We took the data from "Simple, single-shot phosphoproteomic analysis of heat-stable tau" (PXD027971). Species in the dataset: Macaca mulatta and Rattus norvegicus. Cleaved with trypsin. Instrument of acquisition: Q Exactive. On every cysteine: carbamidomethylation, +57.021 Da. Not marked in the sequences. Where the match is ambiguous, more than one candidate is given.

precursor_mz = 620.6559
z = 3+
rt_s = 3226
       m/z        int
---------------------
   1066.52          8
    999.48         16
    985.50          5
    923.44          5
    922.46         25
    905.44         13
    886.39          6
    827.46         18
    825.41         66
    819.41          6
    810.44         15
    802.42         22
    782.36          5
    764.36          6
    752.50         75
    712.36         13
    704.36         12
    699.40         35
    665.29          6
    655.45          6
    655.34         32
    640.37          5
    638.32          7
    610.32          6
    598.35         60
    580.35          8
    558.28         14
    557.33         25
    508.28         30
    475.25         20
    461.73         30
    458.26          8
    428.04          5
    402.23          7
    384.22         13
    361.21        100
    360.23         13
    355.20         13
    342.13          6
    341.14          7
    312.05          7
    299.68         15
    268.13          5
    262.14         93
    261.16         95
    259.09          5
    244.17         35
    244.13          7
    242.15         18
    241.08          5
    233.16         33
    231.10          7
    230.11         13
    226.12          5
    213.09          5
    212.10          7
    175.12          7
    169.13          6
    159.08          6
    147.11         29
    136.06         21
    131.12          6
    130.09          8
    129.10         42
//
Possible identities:
1) KTEVVM[+15.9949]NSQQTPVGTPK, 99%
PTMs: oxidation on M6
Formula: C78H134N22O28S
Intensity explained: 30%
Bonds covered: 10 of 16
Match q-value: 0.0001
Peak assignments: {"y6": 598.35, "y1-H2O": 129.10, "y2": 244.17, "y7": 699.40, "y1": 147.11, "b5": 557.33, "y8": 827.46, "y5-H2O++": 242.15, "y8-NH3": 810.44, "y6++": 299.68, "b8": 905.44, "TPVG internal": 355.20, "y4-H2O": 384.22, "b6": 704.36, "y6-H2O": 580.35, "y1-NH3": 130.09, "b4": 458.26, "y4": 402.23, "b6-CH4SO": 640.37}